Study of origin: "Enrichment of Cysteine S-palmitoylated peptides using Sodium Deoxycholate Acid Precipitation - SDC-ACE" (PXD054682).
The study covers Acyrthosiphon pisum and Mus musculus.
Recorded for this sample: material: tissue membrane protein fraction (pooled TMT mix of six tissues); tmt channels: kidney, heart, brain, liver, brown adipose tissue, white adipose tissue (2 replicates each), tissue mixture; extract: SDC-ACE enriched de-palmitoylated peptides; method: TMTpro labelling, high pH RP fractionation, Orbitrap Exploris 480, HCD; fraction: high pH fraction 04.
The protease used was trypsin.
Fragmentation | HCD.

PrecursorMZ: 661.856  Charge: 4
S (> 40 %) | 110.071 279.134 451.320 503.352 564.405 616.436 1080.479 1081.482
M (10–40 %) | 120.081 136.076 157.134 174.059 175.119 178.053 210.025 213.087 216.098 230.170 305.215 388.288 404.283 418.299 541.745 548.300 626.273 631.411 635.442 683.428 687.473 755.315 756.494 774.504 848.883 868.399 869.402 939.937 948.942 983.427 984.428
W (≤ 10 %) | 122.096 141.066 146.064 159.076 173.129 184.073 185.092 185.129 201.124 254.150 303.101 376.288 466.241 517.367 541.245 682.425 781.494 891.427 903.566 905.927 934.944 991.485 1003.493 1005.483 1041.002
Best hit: [+42.0106]-MESNK[+304.2071]DEAERC[+57.0215]ISIALK[+304.2071] - 0.90
Modifications: acetylation on the N-terminus, a TMTpro tag on K5, carbamidomethylation on C11 and a TMTpro tag on K17
Matched intensity: 24%
Bonds covered: 7 of 16
From protein: DnaJ homolog subfamily B member 12 (Dnajb12, Q9QYI4)
Measured neutral mass: 2643.395 Da
Order not shown by the fragments: S3-C11, I12-S13
What each peak is: 146.064 is a1, 174.059 is b1, 303.101 is b2, 305.215 is whole tag, 451.320 is y1, 564.405 is y2, 635.442 is y3, 848.883 is b11(2+), 939.937 is b13-H2O(2+), 948.942 is b13(2+), 1005.483 is b14(2+), 1041.002 is b15(2+)
Probably co-isolated: [+304.2071]-VVLASQPDLEC[+57.0215]GFSR, 3+, precursor 661.35. Ions: 175.119 is y1, 466.241 is y4, 503.352 is b2, 616.436 is b3, 626.273 is y5, 687.473 is b4, 755.315 is y6, 774.504 is b5, 868.399 is y7, 983.427 is y8, 1080.479 is y9